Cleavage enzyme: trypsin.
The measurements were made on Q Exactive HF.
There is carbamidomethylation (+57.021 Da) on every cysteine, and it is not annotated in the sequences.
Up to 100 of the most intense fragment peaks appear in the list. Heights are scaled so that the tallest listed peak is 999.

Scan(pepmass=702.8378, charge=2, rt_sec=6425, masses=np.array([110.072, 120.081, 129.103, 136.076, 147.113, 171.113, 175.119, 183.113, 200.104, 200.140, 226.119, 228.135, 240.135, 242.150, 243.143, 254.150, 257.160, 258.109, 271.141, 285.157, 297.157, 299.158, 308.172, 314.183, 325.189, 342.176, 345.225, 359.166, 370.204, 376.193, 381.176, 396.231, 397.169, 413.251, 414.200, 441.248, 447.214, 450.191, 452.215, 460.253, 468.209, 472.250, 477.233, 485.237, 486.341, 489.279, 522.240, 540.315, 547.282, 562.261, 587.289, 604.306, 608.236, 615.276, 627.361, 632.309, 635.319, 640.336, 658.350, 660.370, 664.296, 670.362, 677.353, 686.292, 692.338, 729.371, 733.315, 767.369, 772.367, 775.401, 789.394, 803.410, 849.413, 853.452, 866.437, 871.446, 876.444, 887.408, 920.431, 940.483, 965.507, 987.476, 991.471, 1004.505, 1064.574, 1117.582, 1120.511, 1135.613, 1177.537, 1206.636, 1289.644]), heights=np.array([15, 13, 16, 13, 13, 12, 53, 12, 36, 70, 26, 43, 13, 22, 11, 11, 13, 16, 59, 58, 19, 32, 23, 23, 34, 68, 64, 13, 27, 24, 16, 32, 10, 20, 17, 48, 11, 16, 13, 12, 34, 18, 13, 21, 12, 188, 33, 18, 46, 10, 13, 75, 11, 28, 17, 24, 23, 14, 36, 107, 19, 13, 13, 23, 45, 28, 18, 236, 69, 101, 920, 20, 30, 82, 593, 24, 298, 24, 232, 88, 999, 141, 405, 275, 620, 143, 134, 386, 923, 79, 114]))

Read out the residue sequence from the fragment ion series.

Precursor m/z 702.8378, charge 2+, neutral mass 1403.661 Da.

Here is the y series, read from the C-terminus and starting from water plus a proton (19.018):
y1 175.119: +156.101 = R
y 522.240: +347.121 = unidentified residues
y 635.319: +113.079 = L/I
y 692.338: +57.019 = G
y 789.394: +97.056 = P
y 920.431: +131.037 = M
y 991.471: +71.040 = A
y 1120.511: +129.040 = E
y 1177.537: +57.026 = G
Whole peptide (MH+) minus the last y ion: 227.13 = tentatively A + R, or L/I + N, or Q + V, order unknown

b series, N-terminal residue first, counted from a proton (1.007):
b2 228.135: +227.128 = tentatively A + R, or L/I + N, or Q + V, order unknown
b3 285.157: +57.022 = G
b4 414.200: +129.043 = E
b5 485.237: +71.037 = A

These singly charged ions give only part of the sequence: [227.128]GEAMPGL[347.121]R. L is written for L/I.

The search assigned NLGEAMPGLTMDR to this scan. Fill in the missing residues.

The gap of 227.128 is NL, calculated 227.127.
The gap of 347.121 is TMD, calculated 347.115.
Its calculated mass is 1403.654 Da, and the precursor gives 1403.661.

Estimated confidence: near certain
Labelled peaks:
y1 175.12
a2 200.14
b2 228.14
a3 257.16
internal-GEA 258.11
b3 285.16
b4-NH3 397.17
b4 414.20
b5-NH3 468.21
b5 485.24
y4 522.24
y5 635.32
y6 692.34
y7-NH3 772.37
y7 789.39
y8 920.43
y9 991.47
y10 1120.51
y11 1177.54
Another precursor seems to contribute: IGNLQTDLSDGLR (2+, m/z 701.37): b2 171.11, y3 345.23, y4 460.25, y5 547.28, y6 660.37, y7 775.40, y8 876.44, y9 1004.51, y10 1117.58